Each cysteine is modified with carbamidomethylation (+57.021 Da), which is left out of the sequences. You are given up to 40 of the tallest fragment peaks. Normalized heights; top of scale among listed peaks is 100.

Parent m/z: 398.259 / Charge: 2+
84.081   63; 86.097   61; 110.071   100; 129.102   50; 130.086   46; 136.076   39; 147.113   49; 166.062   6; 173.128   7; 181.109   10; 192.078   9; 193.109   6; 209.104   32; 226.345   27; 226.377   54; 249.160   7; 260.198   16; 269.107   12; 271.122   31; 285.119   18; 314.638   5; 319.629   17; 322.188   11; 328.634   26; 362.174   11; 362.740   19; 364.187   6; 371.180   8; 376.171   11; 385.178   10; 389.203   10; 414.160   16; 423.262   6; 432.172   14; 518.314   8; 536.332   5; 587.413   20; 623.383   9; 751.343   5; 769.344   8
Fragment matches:
y1 +K: 147.113
y2 +I: 260.198
y5 +LLT: 587.413
y6++ +H: 362.740
b2 +AH: 209.104
b3 +L: 322.188
y1-H2O: 129.102
y1-NH3: 130.086
b5-H2O: 518.314
a2: 181.109
immonium K-NH3: 84.081
immonium L/I: 86.097
immonium H: 110.071
Assignment: AHLLTIK (near certain)
Modified residues: none; Formula: C37H66N10O9; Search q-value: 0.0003; Protein match: Protein FAM83B (FAM83B, Q5T0W9); Neutral mass: 794.503 Da; Order taken from the database: L4-T5

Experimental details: The specimen is from Homo sapiens. The study tests whether a molecular glue-based PROTAC (CV2a), linking a 14-3-3/ERα stabilizer to a VHL ligand, stabilizes the 14-3-3/ERα complex in cells. MCF7 cells were treated with vehicle (DMSO) or 10 µM CV2a for 6 or 24 h, and endogenous 14-3-3 was immunoprecipitated and its interactors were profiled by label-free LC-MS/MS. Sample details: strain: MCF7; material: cells; extract: pan-14-3-3 immunoprecipitation. Proteolysis was carried out with trypsin. Spectra were acquired by HCD fragmentation; the instrument was Orbitrap Exploris 480.